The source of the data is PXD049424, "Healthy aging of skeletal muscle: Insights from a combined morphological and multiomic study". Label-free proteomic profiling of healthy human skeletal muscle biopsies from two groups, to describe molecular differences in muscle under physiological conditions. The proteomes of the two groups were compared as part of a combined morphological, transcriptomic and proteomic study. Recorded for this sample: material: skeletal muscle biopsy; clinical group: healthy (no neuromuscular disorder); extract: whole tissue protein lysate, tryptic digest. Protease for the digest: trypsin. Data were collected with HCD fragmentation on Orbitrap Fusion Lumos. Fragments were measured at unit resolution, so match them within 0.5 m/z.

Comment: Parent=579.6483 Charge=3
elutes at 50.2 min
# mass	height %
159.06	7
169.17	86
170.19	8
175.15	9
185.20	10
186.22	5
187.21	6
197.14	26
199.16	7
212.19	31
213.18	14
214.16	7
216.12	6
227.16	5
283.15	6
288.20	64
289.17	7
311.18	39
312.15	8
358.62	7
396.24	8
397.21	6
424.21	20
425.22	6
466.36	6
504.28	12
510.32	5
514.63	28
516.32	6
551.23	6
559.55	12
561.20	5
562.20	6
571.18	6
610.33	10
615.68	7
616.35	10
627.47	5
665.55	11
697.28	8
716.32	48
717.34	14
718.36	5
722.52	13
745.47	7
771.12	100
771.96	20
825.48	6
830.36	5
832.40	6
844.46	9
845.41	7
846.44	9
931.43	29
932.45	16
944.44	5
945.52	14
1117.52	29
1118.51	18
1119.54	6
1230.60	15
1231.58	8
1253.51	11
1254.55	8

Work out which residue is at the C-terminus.
Arginine, i.e. R.

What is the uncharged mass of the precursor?
From (m/z − 1.00728) × 3 we get 1735.923 Da.

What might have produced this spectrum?
PVPNVLWSKPDTDLR [99%]

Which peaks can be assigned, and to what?
159.06 = Imm-W; 169.17 = a_2; 175.15 = y_1; 197.14 = b_2; 288.20 = y_2; 311.18 = y_8^3; 358.62 = y_6^2; 466.36 = y_8^2; 504.28 = y_4; 514.63 = y_13^3; 559.55 = y_9^2 or b_10^2; 615.68 = y_10^2; 665.55 = y_11^2; 716.32 = y_6; 717.34 = y_6 13C; 722.52 = y_12^2; 771.12 = y_13^2; 844.46 = y_7; 931.43 = y_8; 932.45 = y_8 13C; 1117.52 = y_9; 1230.60 = y_10; 1231.58 = y_10 13C

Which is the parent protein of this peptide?
Titin (TTN, Q8WZ42), residues 27141 to 27155.

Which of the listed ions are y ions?
y1, y2, y4, y6, y7, y8, y9, y10, y11, y12 and y13.

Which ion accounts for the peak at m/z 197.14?
The m/z 197.14 peak is b_2, meaning the first 2 residues (PV), charge 1+.

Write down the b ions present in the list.
b2.